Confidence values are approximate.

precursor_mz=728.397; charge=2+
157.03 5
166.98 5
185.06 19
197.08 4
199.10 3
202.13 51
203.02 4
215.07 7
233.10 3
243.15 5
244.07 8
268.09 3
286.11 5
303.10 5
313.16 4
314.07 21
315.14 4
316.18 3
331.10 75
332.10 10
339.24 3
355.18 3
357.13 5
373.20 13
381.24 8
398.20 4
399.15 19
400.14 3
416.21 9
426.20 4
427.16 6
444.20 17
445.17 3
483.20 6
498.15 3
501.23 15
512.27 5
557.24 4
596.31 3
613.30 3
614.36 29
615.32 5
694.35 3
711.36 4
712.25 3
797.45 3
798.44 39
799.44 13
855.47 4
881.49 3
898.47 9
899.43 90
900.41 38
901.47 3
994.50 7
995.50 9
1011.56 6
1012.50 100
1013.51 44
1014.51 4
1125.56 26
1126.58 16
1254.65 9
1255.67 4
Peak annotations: 1012.50: y9; 899.43: y8; 331.10: b3; 202.13: b2; 1013.51: y9 iso1; 798.44: y7; 900.41: y8 iso1; 614.36: y5; 1125.56: y10; 314.07: b3-NH3; 185.06: y1 or b2-NH3; 444.20: b4; 1126.58: y10 iso1; 501.23: y4; 799.44: y7 iso1; 373.20: y3; 1254.65: y11; 995.50: y9-NH3; 416.21: a4; 994.50: y9-H2O; 483.20: y4-H2O; 427.16: b4-NH3; 615.32: y5 iso1; 303.10: a3; 1255.67: y11 iso1; 313.16: b3-H2O; 557.24: b5; 711.36: b7-H2O; 426.20: b4-H2O; 445.17: b4 iso1; 355.18: y3-H2O; 316.18: y2; 881.49: y8-H2O; 596.31: y5-H2O
Top hit: SNEILTAIIQGMR[Label:13C(6)15N(4)]
How sure: 0.99
PTMs: a heavy SILAC label on R13
Calculated monoisotopic mass: 1454.7791 Da
Intensity explained: 82%
Backbone bonds with an ion: 9 of 12
Protein match: Importin subunit beta-1 (KPNB1, Q14974)
Position in protein: 170-182
Stretches of unproven order: S1-N2, A7-I8, M12-R13

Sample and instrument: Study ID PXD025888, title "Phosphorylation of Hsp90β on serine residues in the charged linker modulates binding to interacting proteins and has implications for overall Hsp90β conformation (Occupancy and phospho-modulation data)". Biological source: Homo sapiens. Instrument = Orbitrap Fusion. Fragment masses are of low resolution, good to about 0.5 m/z.